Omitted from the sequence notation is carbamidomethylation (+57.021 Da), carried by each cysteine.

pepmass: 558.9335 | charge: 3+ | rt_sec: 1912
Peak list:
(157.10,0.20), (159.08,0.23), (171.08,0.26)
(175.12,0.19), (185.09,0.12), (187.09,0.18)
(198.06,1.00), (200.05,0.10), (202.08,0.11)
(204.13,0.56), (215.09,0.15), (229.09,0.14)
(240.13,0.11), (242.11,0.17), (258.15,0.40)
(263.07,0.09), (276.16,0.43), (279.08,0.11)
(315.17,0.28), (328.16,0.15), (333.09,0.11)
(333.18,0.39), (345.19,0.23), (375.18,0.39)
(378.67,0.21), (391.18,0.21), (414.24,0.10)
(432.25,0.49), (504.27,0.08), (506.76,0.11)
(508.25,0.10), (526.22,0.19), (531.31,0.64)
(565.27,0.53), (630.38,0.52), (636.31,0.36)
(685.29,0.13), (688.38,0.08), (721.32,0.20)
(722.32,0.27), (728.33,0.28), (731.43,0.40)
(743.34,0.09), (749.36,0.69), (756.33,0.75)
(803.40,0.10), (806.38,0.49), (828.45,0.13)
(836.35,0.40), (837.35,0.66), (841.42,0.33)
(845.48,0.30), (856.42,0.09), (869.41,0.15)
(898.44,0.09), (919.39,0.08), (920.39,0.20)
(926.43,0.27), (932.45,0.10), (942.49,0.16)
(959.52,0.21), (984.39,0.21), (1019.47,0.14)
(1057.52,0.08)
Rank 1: GDRGEP[+15.9949]GAIGP[+15.9949]AGYP[+15.9949]GR
Confidence: moderate
Observed mass: 1673.779 Da
Fragment annotation: 175.12 = y1, 242.11 = internal P[+15.9949]GA, 328.16 = y3-17, 345.19 = y3, 375.18 = y7(2+), 378.67 = b8(2+), 508.25 = y4, 565.27 = y5, 636.31 = y6, 685.29 = b7, 722.32 = b15(2+), 728.33 = a8, 749.36 = y7, 756.33 = b8, 806.38 = y8, 841.42 = a9, 869.41 = b9, 898.44 = a10, 926.43 = b10

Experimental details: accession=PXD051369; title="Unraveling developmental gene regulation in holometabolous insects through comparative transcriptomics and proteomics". Organism(s): Bombyx mori. Sample details: material: whole animal; time: pupa, day 3 post-pupation; stage: pupa. The digest was prepared with trypsin. The fragmentation method was HCD, and the measurements were made on Orbitrap Exploris 480.